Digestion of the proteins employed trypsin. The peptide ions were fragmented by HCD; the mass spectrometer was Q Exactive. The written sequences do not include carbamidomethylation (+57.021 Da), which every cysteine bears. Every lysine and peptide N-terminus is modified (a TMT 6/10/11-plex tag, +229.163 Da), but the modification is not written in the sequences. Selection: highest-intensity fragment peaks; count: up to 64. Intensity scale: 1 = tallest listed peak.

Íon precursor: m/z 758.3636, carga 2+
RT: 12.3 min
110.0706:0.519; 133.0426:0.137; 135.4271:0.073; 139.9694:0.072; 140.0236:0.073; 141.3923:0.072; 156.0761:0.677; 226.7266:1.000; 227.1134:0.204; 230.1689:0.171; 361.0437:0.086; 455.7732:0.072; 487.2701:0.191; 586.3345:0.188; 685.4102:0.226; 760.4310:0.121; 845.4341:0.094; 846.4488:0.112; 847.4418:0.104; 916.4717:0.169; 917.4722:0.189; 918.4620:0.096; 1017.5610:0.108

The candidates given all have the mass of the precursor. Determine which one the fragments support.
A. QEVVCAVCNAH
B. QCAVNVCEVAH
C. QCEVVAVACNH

Candidate A. Matched fragment ions of the b and y series: 7 for A, 2 for B and 3 for C.

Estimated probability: 0.99
Assignments: immonium H (110.0706), immonium C(cam) (133.0426), y1 (156.0761), y2 (227.1134), whole tag (230.1689), b2 (487.2701), b3 (586.3345), b4 (685.4102), b5 (845.4341), b6 (916.4717), b6 iso1 (917.4722), b6 iso2 (918.4620)